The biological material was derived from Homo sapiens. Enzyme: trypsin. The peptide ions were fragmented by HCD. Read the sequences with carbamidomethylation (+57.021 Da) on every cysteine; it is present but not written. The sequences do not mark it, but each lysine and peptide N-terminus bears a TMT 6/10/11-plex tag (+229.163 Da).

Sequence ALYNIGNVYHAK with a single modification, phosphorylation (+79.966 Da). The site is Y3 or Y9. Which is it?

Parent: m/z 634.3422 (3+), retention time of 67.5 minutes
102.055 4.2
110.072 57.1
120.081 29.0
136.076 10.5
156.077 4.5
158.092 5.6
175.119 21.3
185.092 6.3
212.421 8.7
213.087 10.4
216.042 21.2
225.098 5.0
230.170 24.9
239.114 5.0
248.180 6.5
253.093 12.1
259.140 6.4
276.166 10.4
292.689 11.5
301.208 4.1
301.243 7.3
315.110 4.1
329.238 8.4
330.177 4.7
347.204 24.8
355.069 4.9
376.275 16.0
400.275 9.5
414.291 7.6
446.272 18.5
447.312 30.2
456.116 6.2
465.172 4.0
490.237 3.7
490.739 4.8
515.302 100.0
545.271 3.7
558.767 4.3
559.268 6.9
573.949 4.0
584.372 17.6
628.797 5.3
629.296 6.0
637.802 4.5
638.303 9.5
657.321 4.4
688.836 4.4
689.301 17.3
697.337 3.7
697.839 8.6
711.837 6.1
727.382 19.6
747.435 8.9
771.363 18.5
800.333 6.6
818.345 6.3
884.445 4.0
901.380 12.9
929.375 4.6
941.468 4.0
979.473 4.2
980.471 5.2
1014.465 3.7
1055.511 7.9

The modification must be on Y3, not on Y9, to fit y4 at 747.435, b4 at 771.363 and b7 at 1055.511. The modification is on Y3: ALY[Phospho]NIGNVYHAK.

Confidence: good
Alternatives: ALY[Phospho]NLGNVYHAK [speculative]
Fragment annotation under the best match:
m/z 110.07: immonium H
m/z 136.08: immonium Y
m/z 216.04: immonium Y(ph)
m/z 230.17: tag ion
m/z 292.69: y3++
m/z 301.21: b1
m/z 376.28: y1
m/z 414.29: b2
m/z 447.31: y2
m/z 584.37: y3
m/z 657.32: b3
m/z 747.44: y4
m/z 771.36: b4
m/z 884.45: b5
m/z 941.47: b6
m/z 1055.51: b7